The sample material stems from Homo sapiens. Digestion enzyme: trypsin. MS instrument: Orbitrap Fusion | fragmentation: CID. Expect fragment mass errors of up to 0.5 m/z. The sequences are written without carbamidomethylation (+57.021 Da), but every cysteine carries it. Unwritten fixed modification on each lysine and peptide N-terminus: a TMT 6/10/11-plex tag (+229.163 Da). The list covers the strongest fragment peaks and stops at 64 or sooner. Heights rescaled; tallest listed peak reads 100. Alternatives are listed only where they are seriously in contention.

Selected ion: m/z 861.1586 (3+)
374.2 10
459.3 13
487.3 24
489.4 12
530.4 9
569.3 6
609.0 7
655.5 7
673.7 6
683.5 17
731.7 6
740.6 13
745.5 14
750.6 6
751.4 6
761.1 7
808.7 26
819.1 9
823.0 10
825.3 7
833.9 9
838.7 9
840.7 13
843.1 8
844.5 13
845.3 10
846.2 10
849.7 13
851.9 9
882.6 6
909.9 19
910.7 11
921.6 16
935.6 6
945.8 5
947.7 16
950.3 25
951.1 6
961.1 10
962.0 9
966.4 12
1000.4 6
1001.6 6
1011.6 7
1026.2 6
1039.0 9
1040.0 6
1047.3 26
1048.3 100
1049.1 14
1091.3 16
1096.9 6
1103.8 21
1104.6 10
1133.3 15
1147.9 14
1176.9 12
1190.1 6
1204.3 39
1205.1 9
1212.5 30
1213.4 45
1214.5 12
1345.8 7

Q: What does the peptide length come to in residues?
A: Peptide length = 20 residues.

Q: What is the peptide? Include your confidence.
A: SGLPVGPENGVELSKEELIR
ID confidence: 99%

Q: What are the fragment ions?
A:
- 374.2: b2
- 459.3: a3
- 487.3: b3
- 530.4: y4
- 569.3: b10 2+
- 655.5: a5
- 673.7: y9 2+
- 683.5: b5 or b12 2+
- 740.6: b6
- 808.7: y12 2+
- 921.6: y14 2+
- 950.3: y15 2+
- 966.4: b8
- 1048.3: y17 2+
- 1091.3: b17 2+
- 1103.8: y7
- 1133.3: y19 2+
- 1147.9: b18 2+
- 1204.3: b19 2+
- 1345.8: y9

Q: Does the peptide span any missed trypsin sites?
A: 1 missed, following K15.

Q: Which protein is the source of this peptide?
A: Signal recognition particle receptor subunit alpha (SRPRA, P08240), residues 192 to 211.

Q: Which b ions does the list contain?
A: b2, b3, b6, b8, b10, b17, b18 and b19.